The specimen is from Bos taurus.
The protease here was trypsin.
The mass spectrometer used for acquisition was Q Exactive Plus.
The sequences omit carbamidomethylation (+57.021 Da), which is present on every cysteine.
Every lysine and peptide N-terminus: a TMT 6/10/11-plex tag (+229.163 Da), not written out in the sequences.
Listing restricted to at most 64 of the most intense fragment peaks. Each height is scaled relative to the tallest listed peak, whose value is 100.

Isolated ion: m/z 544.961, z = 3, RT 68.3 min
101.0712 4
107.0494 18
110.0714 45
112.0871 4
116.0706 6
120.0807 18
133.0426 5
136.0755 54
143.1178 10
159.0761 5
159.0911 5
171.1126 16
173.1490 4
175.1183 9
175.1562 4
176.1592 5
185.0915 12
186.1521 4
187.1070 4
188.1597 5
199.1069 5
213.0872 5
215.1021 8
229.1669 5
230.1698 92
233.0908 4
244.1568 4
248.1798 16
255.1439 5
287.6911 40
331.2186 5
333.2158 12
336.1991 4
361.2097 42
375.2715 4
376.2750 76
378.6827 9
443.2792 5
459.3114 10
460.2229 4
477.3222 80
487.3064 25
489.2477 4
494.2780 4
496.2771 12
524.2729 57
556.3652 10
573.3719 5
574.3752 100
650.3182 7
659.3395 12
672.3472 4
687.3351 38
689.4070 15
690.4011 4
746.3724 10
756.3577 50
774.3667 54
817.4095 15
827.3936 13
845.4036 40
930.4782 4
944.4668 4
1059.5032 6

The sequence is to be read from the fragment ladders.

With a charge of 3+, the precursor at m/z 544.961 amounts to 1631.861 Da as a neutral molecule.

y series, C-terminal end first, starting from the mass of water plus a proton (19.018):
y1 376.2750: +357.2572 = K(+229.16)
y2 477.3222: +101.0472 = T
y3 574.3752: +97.0530 = P
y4 689.4070: +115.0318 = D
Intact peptide (MH+) less the final y ion: 943.46 = a gap that this step does not resolve

The b ions, taken from the N-terminus, build up from a proton (1.007):
b1 361.2097: +360.2024 = M with the terminal +229.16
b2 524.2729: +163.0632 = Y
b3 687.3351: +163.0622 = Y
b4 774.3667: +87.0316 = S
b5 845.4036: +71.0369 = A
b6 944.4668: +99.0632 = V
b7 1059.5032: +115.0364 = D
From: last b ion; to: whole peptide (MH+ - H2O); difference: 555.35 = a gap that this step does not resolve

The matched peptide is MYYSAVDPTK, calculated mass 1631.863 Da.

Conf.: secure
Matched peaks: imm(Y) 136.0755; AV-CO internal 143.1178; SA internal 159.0761; AV internal 171.1126; DP-CO internal 185.0915; VD-CO internal 187.1070; PT internal 199.1069; DP internal 213.0872; VD internal 215.1021; whole tag 230.1698; y3++ 287.6911; a1 333.2158; y4-H2O++ 336.1991; b1 361.2097; y1 376.2750; y2-H2O 459.3114; y2 477.3222; a2 496.2771; b2 524.2729; y3-H2O 556.3652; y3 574.3752; a3 659.3395; b3 687.3351; y4 689.4070; a4 746.3724; b4-H2O 756.3577; b4 774.3667; a5 817.4095; b5-H2O 827.3936; b5 845.4036; b6 944.4668; b7 1059.5032